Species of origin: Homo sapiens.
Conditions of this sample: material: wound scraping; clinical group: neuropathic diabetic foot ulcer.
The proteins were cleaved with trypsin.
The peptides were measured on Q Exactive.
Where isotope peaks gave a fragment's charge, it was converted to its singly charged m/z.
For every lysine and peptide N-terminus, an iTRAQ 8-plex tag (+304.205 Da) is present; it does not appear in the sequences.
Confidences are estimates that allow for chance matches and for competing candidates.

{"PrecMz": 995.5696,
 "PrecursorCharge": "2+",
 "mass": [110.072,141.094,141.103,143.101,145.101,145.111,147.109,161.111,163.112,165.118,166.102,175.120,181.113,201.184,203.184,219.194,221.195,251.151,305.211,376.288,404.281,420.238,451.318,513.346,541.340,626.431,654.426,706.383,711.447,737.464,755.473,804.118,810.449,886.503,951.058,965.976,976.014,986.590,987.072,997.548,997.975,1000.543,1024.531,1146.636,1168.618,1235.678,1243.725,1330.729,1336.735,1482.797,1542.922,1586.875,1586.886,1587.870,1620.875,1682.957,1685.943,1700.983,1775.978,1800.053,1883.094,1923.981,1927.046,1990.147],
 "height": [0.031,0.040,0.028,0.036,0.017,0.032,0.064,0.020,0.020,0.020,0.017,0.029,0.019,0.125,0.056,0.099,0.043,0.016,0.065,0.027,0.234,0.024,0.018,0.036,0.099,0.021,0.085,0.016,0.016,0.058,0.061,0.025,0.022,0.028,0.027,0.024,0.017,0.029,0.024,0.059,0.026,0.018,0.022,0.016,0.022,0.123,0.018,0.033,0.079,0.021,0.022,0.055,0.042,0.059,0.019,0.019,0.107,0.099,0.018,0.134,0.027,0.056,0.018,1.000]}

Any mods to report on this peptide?
None.

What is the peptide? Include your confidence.
1) VHLTPEEKSAVTA | high

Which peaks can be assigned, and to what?
H immonium (110.072) | intact tag (305.211) | a1 (376.288) | b1 (404.281) | a2 (513.346) | b2 (541.340) | a3 (626.431) | b3 (654.426) | b4-H2O (737.464) | b4 (755.473) | b12 2+ (951.058) | parent-NH3 2+ (987.072) | y9 (1235.678) | y10 (1336.735) | b8 (1542.922) | y12 (1586.875) | y12 M+1 (1587.870) | b10-H2O (1682.957) | b10 (1700.983) | b11 (1800.053) | b12-H2O (1883.094) | parent (1990.147)

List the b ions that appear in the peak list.
b1, b2, b3, b4, b8, b10, b11 and b12.

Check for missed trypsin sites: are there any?
Yes, 1; the enzyme did not cut after K8.

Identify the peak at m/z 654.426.
m/z: 654.426 | Ion: b3 | Description: the first 3 residues (VHL), charge 1+

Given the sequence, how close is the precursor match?
The calculated m/z comes out at 995.5751, for an error of -5.5 ppm.